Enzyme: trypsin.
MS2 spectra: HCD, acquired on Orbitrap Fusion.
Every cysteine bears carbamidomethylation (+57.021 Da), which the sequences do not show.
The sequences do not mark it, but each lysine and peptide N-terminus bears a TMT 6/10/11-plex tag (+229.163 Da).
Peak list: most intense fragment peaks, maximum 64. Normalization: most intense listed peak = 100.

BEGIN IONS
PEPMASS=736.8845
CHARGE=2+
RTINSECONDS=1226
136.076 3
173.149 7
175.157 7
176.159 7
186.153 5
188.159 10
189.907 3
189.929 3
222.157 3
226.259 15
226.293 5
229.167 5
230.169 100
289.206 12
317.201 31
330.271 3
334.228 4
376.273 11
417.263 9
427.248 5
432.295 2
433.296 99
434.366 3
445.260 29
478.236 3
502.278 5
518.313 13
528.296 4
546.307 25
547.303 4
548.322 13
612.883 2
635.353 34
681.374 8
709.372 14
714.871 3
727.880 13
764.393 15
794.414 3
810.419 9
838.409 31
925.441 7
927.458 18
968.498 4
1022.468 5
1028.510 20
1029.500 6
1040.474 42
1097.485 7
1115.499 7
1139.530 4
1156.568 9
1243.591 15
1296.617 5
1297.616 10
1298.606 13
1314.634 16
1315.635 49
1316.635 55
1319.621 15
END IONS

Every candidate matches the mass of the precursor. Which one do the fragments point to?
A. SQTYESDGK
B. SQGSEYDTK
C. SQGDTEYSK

A, SQTYESDGK. b and y ions with a match: 16 for A, 7 for B and 7 for C.

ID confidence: secure, 99%
Ions assigned:
- tag ion, 230.169
- y2, 433.296
- b7, 1040.474
- y4, 635.353
- b1, 317.201
- b5, 838.409
- b2, 445.260
- b3, 546.307
- y7, 1028.510
- y6, 927.458
- y5, 764.393
- b4, 709.372
- precursor-H2O²⁺, 727.880
- y3, 548.322
- a3, 518.313
- a1, 289.206
- y1, 376.273
- a2, 417.263
- y8, 1156.568
- a5, 810.419
- a4, 681.374
- b6, 925.441
- b8, 1097.485
- b7-H2O, 1022.468
- b2-H2O, 427.248
- y8-NH3, 1139.530
- b3-H2O, 528.296
- Y immonium, 136.076